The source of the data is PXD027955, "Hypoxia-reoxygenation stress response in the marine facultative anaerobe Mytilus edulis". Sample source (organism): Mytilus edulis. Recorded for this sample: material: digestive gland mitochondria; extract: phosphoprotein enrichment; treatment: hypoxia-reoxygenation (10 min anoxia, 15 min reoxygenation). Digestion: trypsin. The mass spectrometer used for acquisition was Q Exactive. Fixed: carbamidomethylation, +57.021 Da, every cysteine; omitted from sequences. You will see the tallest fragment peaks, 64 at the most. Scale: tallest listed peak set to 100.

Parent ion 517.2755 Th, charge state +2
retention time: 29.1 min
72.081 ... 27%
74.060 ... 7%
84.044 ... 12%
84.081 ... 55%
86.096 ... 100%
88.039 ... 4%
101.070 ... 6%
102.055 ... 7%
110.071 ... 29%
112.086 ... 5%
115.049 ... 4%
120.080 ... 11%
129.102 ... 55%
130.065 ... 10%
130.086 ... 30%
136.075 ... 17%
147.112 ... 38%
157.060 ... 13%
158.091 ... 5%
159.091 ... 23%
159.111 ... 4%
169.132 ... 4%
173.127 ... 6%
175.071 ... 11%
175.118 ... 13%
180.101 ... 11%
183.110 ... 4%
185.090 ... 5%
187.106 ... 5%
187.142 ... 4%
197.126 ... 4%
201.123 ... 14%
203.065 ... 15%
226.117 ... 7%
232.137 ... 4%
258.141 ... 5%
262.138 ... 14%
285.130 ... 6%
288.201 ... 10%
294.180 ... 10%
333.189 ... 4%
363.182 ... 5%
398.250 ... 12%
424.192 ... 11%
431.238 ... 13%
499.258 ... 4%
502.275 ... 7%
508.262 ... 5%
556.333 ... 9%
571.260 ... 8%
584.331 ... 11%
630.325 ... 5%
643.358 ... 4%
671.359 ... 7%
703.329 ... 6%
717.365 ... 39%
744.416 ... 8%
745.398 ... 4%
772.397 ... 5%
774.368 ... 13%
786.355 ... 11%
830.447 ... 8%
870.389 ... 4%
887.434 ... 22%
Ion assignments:
147.112	y1 +K
262.138	y2 +D
363.182	y3 +T
398.250	b3 +RLQ
584.331	b4 +W
671.359	b5 +S
772.397	b6 +T
887.434	b7 +D
129.102	y1-H2O
130.086	y1-NH3
556.333	a4
744.416	a6
508.262	precursor-H2O^2
74.060	immonium T
84.044	immonium Q-NH3
84.081	immonium K-NH3
86.096	immonium L/I
88.039	immonium D
101.070	immonium Q
112.086	immonium R-NH3
159.091	immonium W
First choice: RLQWSTDK, 99%
Modified residues: none
Error: +1.2 ppm
Intensity explained: 52%
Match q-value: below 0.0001
Neutral mass: 1032.536 Da
Stretches of unproven order: R1-Q3